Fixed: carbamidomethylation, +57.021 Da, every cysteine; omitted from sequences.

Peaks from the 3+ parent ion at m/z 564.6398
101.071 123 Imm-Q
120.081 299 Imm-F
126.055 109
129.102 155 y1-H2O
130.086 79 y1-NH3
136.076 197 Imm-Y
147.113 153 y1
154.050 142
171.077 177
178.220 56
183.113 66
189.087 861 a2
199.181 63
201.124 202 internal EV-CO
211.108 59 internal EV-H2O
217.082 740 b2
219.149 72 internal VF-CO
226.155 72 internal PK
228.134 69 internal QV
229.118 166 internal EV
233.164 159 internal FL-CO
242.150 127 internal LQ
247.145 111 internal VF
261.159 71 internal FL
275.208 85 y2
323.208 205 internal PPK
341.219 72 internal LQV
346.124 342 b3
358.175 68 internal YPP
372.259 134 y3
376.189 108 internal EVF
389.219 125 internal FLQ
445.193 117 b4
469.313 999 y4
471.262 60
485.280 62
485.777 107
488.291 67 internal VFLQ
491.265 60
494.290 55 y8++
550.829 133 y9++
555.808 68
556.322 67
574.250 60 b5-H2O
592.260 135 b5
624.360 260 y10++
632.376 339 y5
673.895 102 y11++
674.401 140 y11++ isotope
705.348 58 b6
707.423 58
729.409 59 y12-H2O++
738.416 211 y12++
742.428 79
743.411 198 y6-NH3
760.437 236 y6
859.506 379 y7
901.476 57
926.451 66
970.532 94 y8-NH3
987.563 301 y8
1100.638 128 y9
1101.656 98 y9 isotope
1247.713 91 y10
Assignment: SEEVFLQVQYPPKK
Confidence: 99%
Modifications: none
Chemical formula: C79H122N18O23
Precursor error: +2.7 ppm
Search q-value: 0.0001
Neutral mass: 1690.898 Da

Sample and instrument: The sample: run type: standard; material: synthetic tryptic peptide pool. Measured on Orbitrap Fusion ETD (HCD). Material: synthetic peptides.